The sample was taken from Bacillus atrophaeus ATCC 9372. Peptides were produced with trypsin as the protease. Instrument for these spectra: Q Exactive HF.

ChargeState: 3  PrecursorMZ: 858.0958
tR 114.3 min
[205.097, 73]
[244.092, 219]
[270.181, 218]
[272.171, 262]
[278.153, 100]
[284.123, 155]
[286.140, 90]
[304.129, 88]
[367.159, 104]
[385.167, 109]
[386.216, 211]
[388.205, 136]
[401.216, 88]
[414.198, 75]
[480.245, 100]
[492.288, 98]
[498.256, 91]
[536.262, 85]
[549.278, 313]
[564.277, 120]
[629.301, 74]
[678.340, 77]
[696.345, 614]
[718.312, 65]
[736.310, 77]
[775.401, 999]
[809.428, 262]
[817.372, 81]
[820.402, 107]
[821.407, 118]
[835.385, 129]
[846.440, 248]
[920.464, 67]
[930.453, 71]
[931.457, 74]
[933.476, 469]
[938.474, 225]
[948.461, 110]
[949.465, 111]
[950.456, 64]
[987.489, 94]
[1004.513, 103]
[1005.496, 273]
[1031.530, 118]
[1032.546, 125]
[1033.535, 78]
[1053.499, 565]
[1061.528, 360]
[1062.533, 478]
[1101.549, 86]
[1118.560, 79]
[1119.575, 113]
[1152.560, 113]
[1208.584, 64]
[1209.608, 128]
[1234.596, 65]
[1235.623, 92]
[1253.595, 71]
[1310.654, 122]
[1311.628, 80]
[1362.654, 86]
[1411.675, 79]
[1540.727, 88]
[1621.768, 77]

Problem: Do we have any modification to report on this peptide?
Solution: None.

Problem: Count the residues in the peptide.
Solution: Its length is 23 residues.

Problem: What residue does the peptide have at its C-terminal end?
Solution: That is arginine (R).

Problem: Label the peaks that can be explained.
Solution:
* 272.171 = y2+
* 386.216 = y3+
* 549.278 = y4+
* 696.345 = y5+
* 809.428 = y6+
* 938.474 = y7+
* 1053.499 = y8+
* 1152.560 = y9+
* 1253.595 = y10+
* 1310.654 = y11+
* 1411.675 = y12+
* 1540.727 = y13+
* 270.181 = b3+
* 401.216 = b4+
* 564.277 = b5+
* 820.402 = b8+
* 933.476 = b9+
* 1032.546 = b10+
* 920.464 = y7-H2O+
* 1235.623 = y10-H2O+
* 1621.768 = y14-H2O+

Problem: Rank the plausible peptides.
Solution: VAVMYAGQIVETGTVDEIFYNPR
Estimated probability: 99%
Alternative assignments: none found

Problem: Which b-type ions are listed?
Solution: b3, b4, b5, b8, b9 and b10.

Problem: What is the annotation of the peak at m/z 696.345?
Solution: It is y5+ at m/z 696.345: the last 5 residues (FYNPR), charge 1+.

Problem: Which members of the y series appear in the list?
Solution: y2, y3, y4, y5, y6, y7, y8, y9, y10, y11, y12 and y13.